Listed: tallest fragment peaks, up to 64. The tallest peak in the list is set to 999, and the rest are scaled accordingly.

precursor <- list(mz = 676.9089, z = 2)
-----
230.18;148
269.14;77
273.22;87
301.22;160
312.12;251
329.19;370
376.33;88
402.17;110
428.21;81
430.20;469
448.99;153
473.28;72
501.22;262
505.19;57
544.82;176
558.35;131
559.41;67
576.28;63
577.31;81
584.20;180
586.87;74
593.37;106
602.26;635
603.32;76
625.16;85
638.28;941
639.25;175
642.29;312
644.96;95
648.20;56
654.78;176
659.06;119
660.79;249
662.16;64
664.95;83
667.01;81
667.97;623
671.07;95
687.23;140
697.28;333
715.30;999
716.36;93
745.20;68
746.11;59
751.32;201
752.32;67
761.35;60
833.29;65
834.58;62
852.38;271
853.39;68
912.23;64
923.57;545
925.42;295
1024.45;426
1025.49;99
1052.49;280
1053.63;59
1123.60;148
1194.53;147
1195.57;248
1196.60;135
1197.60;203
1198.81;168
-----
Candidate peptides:
#1 (tmt)-AEATIPLVPGR	0.99
Calculated mass: 1351.8026 Da
Mass error: +0.4 ppm
Share of listed intensity explained: 67%
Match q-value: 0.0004
Neutral mass: 1351.803 Da
Peak assignments:
-----
230.18;148 none
269.14;77 none
273.22;87 a1
301.22;160 b1
312.12;251 y3-NH3
329.19;370 y3
376.33;88 y7++
402.17;110 a2
428.21;81 y4
430.20;469 b2
448.99;153 none
473.28;72 a3
501.22;262 b3
505.19;57 none
544.82;176 none
558.35;131 none
559.41;67 none
576.28;63 none
577.31;81 none
584.20;180 b4-H2O
586.87;74 none
593.37;106 none
602.26;635 b4
603.32;76 b4 isotope
625.16;85 none
638.28;941 y6
639.25;175 y6 isotope
642.29;312 none
644.96;95 none
648.20;56 none
654.78;176 none
659.06;119 none
660.79;249 none
662.16;64 none
664.95;83 none
667.01;81 none
667.97;623 parent-H2O++
671.07;95 none
687.23;140 none
697.28;333 b5-H2O
715.30;999 b5
716.36;93 b5 isotope
745.20;68 none
746.11;59 none
751.32;201 y7
752.32;67 y7 isotope
761.35;60 none
833.29;65 none
834.58;62 none
852.38;271 y8
853.39;68 y8 isotope
912.23;64 none
923.57;545 y9
925.42;295 b7
1024.45;426 b8
1025.49;99 b8 isotope
1052.49;280 y10
1053.63;59 y10 isotope
1123.60;148 none
1194.53;147 none
1195.57;248 none
1196.60;135 none
1197.60;203 none
1198.81;168 none
-----

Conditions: The analysed material came from Homo sapiens. The study maps proteins near the angiotensin II type 1 receptor (AT1R) after stimulation with six ligands of different bias (full agonist, partial agonist, G protein-biased and beta-arrestin-biased agonists) at 90 s, 10 min and 60 min, using APEX peroxidase proximity labeling in receptor-overexpressing cells. Biotinylated proteins were enriched and quantified by multiplexed TMT proteomics, with four independent experiments per time point. Conditions of this sample: material: cells (streptavidin-enriched proximity-labeled proteins); genotype: doxycycline-inducible AT1R-APEX overexpression; extract: biotin-streptavidin enrichment; method: TMT multiplexed labeling, Orbitrap. Peptides were produced with trypsin as the protease. Dissociation method: CID. Fragments were measured at unit resolution, so match them within 0.5 m/z.